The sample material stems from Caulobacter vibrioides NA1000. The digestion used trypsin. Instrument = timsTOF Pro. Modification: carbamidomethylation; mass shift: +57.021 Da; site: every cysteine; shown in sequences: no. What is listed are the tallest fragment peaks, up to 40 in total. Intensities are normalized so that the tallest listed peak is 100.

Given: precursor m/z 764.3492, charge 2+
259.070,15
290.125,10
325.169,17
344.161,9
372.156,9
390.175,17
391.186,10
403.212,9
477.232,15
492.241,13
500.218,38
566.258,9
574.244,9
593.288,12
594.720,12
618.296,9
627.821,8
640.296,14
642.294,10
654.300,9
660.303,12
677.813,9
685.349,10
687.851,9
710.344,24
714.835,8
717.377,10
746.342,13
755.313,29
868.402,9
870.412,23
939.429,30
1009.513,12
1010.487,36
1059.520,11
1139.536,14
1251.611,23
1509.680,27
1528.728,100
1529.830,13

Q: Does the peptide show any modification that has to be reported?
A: Yes. Modification(s): oxidation on M2.

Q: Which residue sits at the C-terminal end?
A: Lysine [K].

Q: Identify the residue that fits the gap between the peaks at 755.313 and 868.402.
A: The interval measures 113.089 and matches leucine or isoleucine (L/I), residue mass 113.084.

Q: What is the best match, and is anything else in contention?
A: EM[Oxidation]LQAAIDYSQDK
Reliability: 0.99

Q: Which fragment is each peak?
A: 259.070 (b2-H2O+) | 372.156 (b3-H2O+) | 390.175 (b3+) | 477.232 (y4+) | 500.218 (b4-H2O+) | 640.296 (y5+) | 642.294 (b6-H2O+) | 660.303 (b6+) | 755.313 (y6+) | 868.402 (y7+) | 870.412 (b8-H2O+) | 939.429 (y8+) | 1010.487 (y9+) | 1251.611 (y11+)

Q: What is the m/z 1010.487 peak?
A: You are looking at y9+ at m/z 1010.487, which corresponds to the last 9 residues (AAIDYSQDK), charge 1+.

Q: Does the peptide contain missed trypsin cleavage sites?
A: No, none.

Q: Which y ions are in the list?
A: y4, y5, y6, y7, y8, y9 and y11.